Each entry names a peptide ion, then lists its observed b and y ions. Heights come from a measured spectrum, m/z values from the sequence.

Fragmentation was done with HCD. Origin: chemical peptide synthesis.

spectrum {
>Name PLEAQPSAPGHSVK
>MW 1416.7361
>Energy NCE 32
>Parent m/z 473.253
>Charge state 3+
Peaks
[147.113 17] [y1+]
[211.144 18] [b2+]
[235.640 2] [y4++]
[246.181 3] [y2+]
[312.677 48] [y6++]
[333.213 11] [y3+]
[340.187 25] [b3+]
[348.195 6] [y7++]
[411.224 29] [b4+]
[440.238 15] [y9++]
[470.272 7] [y4+]
[527.294 14] [y5+]
[539.282 62] [b5+]
[624.346 100] [y6+]
[636.323 2] [b13++]
[695.383 25] [y7+]
[723.367 2] [b7+]
[782.416 17] [y8+]
[879.468 22] [y9+]
}

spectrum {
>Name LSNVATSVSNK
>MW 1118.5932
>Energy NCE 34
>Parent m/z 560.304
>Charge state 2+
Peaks
[147.113 5] [y1+]
[201.123 16] [b2+]
[261.156 8] [y2+]
[315.166 26] [b3+]
[348.188 26] [y3+]
[414.235 7] [b4+]
[447.256 8] [y4+]
[485.272 2] [b5+]
[534.288 17] [y5+]
[635.336 40] [y6+]
[706.373 100] [y7+]
[805.441 20] [y8+]
[919.484 25] [y9+]
[1006.516 20] [y10+]
}

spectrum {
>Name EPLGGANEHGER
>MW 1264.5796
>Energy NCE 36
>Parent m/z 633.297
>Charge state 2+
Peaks
[175.119 19] [y1+]
[227.103 5] [b2+]
[304.162 6] [y2+]
[361.183 35] [y3+]
[371.167 6] [y6++]
[406.686 8] [y7++]
[435.197 11] [y8++]
[463.707 29] [y9++]
[498.242 44] [y4+]
[520.249 11] [y10++]
[568.776 10] [y11++]
[627.284 18] [y5+]
[741.327 33] [y6+]
[812.365 20] [y7+]
[869.386 37] [y8+]
[926.407 100] [y9+]
[1039.492 43] [y10+]
}